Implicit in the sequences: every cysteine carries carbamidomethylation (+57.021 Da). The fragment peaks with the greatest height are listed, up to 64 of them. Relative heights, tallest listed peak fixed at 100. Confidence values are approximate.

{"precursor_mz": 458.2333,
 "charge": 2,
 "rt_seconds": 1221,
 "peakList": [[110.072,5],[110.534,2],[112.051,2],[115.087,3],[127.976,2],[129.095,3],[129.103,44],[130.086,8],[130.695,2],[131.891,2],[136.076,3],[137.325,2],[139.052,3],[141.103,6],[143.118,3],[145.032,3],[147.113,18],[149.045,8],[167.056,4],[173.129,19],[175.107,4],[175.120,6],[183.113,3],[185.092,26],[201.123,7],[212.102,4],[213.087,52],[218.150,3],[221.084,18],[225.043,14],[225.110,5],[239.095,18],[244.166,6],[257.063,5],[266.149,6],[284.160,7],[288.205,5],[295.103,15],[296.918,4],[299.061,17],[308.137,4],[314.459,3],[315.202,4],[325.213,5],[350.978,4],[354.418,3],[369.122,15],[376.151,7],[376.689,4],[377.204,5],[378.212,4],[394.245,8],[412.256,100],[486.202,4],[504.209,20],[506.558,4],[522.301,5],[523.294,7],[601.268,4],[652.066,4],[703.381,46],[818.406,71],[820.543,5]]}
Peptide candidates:
1. PDYQPPAK (very strong)
Chemical formula: C42H62N10O13; Intensity explained: 61%; Bonds covered: 7 of 7; Protein: Transcriptional repressor CTCF (CTCF, P49711); Observed mass: 914.452 Da; Residues whose order the peaks leave open: none
Peak assignments: 129.103 -> y1-H2O | 130.086 -> y1-NH3 | 136.076 -> imm(Y) | 147.113 -> y1 | 185.092 -> a2 | 201.123 -> y2-NH3 | 213.087 -> b2 | 218.150 -> y2 | 266.149 -> internal PPA | 315.202 -> y3 | 376.151 -> b3 | 394.245 -> y4-H2O | 412.256 -> y4 | 486.202 -> b4-H2O | 504.209 -> b4 | 601.268 -> b5 | 703.381 -> y6 | 818.406 -> y7

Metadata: Biological source: Homo sapiens. Note that fragmentation was by HCD.